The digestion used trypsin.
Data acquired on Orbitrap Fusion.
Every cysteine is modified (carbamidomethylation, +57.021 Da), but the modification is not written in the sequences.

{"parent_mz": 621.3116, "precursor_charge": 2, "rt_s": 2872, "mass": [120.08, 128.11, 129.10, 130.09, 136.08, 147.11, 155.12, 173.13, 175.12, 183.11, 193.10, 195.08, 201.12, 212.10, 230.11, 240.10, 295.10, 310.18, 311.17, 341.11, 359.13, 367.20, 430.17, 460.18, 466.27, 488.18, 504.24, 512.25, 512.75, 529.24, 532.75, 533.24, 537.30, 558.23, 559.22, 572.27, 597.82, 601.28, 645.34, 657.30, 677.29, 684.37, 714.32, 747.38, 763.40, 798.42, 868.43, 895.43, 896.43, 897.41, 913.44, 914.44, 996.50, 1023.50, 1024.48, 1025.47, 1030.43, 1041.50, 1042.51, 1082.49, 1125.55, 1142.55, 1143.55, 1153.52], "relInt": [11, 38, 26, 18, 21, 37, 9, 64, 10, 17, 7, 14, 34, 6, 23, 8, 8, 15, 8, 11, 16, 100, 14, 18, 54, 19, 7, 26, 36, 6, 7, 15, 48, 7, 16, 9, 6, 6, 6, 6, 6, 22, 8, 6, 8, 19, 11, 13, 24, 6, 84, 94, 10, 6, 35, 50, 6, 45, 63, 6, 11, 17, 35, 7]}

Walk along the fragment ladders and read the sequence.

The neutral mass is 1240.609 Da for the 2+ precursor at m/z 621.3116.

y ions in order from the C-terminus, measured from water plus a proton (19.018):
y1 147.11: +128.09 = K
y2 310.18: +163.07 = Y
y3 367.20: +57.02 = G
y4 466.27: +99.07 = V
y5 537.30: +71.03 = A
y6 684.37: +147.07 = F
y7 798.42: +114.05 = N
y8 913.44: +115.02 = perhaps D
y9 1041.50: +128.06 = Q
y10 1142.55: +101.05 = T
Delta (MH+ - last y): 99.07 = V

Reading, N- to C-terminus: VTQ(115.02 Da)NFAVGYK (unresolved stretches are given as masses).

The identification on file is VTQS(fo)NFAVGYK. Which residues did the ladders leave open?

Gap 115.02 -> S(fo) (115.027)
Total: 1240.609 Da calculated, 1240.609 Da from the precursor.

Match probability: 90%
What each peak is: {"y1": 147.11, "y2": 310.18, "y3": 367.20, "y4": 466.27, "y5": 537.30, "y6": 684.37, "y7": 798.42, "y8": 913.44, "y9": 1041.50, "y10": 1142.55, "b2": 201.12, "y1-H2O": 129.10, "y1-NH3": 130.09, "y8-H2O": 895.43, "y9-NH3": 1024.48, "y9-H2O++": 512.25, "b2-H2O": 183.11, "b3-H2O": 311.17, "b9-H2O": 914.44, "a2": 173.13, "TQ-H2O internal": 212.10, "TQ internal": 230.11, "immonium F": 120.08, "immonium Y": 136.08}